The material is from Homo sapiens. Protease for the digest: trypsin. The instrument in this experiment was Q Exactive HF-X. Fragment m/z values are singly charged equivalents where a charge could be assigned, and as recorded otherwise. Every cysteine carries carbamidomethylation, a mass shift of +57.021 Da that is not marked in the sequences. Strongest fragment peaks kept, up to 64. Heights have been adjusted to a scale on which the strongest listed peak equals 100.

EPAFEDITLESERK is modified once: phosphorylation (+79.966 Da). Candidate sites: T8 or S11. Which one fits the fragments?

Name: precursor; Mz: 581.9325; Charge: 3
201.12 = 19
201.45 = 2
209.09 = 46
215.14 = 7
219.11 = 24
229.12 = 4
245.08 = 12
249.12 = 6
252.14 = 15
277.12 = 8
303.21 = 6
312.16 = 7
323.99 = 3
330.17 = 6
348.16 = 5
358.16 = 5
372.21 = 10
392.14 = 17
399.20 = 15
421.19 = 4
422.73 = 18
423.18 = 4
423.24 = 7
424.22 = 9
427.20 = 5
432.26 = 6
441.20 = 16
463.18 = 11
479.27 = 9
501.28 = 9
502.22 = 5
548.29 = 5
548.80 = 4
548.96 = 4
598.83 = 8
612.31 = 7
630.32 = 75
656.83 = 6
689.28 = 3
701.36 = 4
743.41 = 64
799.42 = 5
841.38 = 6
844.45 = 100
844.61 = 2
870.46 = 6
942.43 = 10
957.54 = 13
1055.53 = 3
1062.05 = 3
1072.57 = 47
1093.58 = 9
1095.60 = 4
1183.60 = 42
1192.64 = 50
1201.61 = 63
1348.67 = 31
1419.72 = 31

y6²⁺ at 421.19 and y6 at 841.38 can be explained by S11 but not by T8. It is on S11, making the peptide EPAFEDITLES[Phospho]ERK.

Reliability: almost certain
Matched peaks: {"303.21": "y2", "432.26": "y3", "841.38": "y6", "421.19": "y6²⁺", "942.43": "y7", "1055.53": "y8", "689.28": "b6", "501.28": "y4-H3PO4", "630.32": "y5-H3PO4", "743.41": "y6-H3PO4", "372.21": "y6-H3PO4²⁺", "844.45": "y7-H3PO4", "422.73": "y7-H3PO4²⁺", "957.54": "y8-H3PO4", "479.27": "y8-H3PO4²⁺", "1072.57": "y9-H3PO4", "1201.61": "y10-H3PO4", "1348.67": "y11-H3PO4", "1419.72": "y12-H3PO4", "209.09": "b2-H2O", "427.20": "b4-H2O", "201.12": "internal DI-CO", "215.14": "internal IT", "219.11": "internal AF", "229.12": "internal DI", "245.08": "internal ED", "249.12": "internal FE-CO", "277.12": "internal FE", "312.16": "internal DIT-H2O", "330.17": "internal DIT", "348.16": "internal AFE", "392.14": "internal FED", "463.18": "internal AFED"}